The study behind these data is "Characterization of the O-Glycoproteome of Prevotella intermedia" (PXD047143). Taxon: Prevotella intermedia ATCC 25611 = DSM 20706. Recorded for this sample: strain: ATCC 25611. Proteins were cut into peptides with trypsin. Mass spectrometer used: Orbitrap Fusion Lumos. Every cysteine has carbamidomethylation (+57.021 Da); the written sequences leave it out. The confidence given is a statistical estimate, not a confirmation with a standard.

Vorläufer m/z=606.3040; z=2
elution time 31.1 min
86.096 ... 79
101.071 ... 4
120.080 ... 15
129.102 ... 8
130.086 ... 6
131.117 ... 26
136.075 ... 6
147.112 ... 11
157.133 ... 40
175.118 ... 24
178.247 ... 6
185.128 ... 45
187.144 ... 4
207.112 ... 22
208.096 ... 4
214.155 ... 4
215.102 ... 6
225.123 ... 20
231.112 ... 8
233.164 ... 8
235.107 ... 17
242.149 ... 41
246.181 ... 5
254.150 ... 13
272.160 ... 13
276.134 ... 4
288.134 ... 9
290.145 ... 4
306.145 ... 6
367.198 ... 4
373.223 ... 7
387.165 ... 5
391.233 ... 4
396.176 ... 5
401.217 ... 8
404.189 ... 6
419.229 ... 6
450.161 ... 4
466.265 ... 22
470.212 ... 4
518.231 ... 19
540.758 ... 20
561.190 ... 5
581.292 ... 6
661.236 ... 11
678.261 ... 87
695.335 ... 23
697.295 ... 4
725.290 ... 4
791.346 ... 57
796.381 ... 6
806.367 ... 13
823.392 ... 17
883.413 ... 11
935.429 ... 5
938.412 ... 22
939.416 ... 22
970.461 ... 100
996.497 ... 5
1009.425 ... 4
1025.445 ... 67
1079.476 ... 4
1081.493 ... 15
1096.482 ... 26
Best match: IQFQNDGYVK - 99%
Modified residues: none
Formula: C55H82N14O17
Explained intensity: 39%
Observed mass: 1210.593 Da
Order not fixed by the main ion series: I1-Q2, G7-Y8
Fragment assignments:
86.096 ... 79 imm L/I
101.071 ... 4 imm Q
120.080 ... 15 imm F
129.102 ... 8 y(1)-H2O
130.086 ... 6 y(1)-NH3
131.117 ... 26 none
136.075 ... 6 imm Y
147.112 ... 11 y(1)
157.133 ... 40 none
175.118 ... 24 none
178.247 ... 6 none
185.128 ... 45 none
187.144 ... 4 none
207.112 ... 22 none
208.096 ... 4 none
214.155 ... 4 a(2)
215.102 ... 6 none
225.123 ... 20 b(2)-NH3
231.112 ... 8 none
233.164 ... 8 none
235.107 ... 17 none
242.149 ... 41 b(2)
246.181 ... 5 y(2)
254.150 ... 13 none
272.160 ... 13 none
276.134 ... 4 none
288.134 ... 9 none
290.145 ... 4 none
306.145 ... 6 none
367.198 ... 4 none
373.223 ... 7 none
387.165 ... 5 none
391.233 ... 4 y(3)-H2O
396.176 ... 5 none
401.217 ... 8 none
404.189 ... 6 none
419.229 ... 6 none
450.161 ... 4 internal-NDGY
466.265 ... 22 y(4)
470.212 ... 4 none
518.231 ... 19 none
540.758 ... 20 y(9)-H2O²⁺
561.190 ... 5 none
581.292 ... 6 y(5)
661.236 ... 11 none
678.261 ... 87 none
695.335 ... 23 y(6)
697.295 ... 4 none
725.290 ... 4 none
791.346 ... 57 none
796.381 ... 6 none
806.367 ... 13 y(7)-NH3
823.392 ... 17 y(7)
883.413 ... 11 none
935.429 ... 5 none
938.412 ... 22 none
939.416 ... 22 none
970.461 ... 100 y(8)
996.497 ... 5 none
1009.425 ... 4 none
1025.445 ... 67 none
1079.476 ... 4 none
1081.493 ... 15 y(9)-NH3
1096.482 ... 26 none
Likely also present: IASFICNNDR, charge 2, m/z 605.29; its peaks: y(1) 175.12, b(2) 185.13, b(3) 272.16, y(2) 290.15, y(3) 404.19, b(4) 419.23, y(4) 518.23, y(5) 678.26, y(6) 791.35, y(7) 938.41, y(8) 1025.45, y(9) 1096.48